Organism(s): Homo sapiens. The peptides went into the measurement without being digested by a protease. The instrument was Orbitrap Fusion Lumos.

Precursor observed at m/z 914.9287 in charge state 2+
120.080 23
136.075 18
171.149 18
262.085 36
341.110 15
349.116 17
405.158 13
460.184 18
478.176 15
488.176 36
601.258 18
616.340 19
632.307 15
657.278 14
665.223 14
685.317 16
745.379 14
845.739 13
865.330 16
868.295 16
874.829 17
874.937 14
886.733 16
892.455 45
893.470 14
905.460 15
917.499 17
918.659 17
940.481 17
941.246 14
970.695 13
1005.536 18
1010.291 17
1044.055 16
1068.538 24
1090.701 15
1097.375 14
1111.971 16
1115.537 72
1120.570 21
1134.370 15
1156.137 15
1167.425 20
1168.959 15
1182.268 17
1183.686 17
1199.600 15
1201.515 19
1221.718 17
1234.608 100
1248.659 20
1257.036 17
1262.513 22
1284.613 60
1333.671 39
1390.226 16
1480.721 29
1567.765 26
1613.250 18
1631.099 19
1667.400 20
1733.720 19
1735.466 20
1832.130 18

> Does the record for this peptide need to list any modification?
Yes (oxidation on M1).

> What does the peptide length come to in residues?
Its length is 16 residues.

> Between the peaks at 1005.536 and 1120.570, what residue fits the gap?
Delta = 115.034; match: aspartate (D) (residue mass 115.027).

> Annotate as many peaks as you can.
616.340 = y6, 745.379 = y7 +E, 892.455 = y8 +F, 1005.536 = y9 +I, 1120.570 = y10 +D, 1234.608 = y11 +N, 1333.671 = y12 +V, 1480.721 = y13 +F, 1567.765 = y14 +S, 262.085 = b2 +M(+15.99)N, 349.116 = b3 +S, 685.317 = b11 2+, 478.176 = b4-H2O, 120.080 = imm. F

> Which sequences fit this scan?
M(+15.99)NSFVNDIFERIAGEA [near certain, 99%]

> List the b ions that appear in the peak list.
b2, b3 and b11.

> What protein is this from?
Histone H2B type 1-D (H2BC5, P58876), residues 63 to 78 (shared; other genes: 11).

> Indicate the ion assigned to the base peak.
The ion at m/z 1234.608 is y11, corresponding to the last 11 residues (NDIFERIAGEA), charge 1+.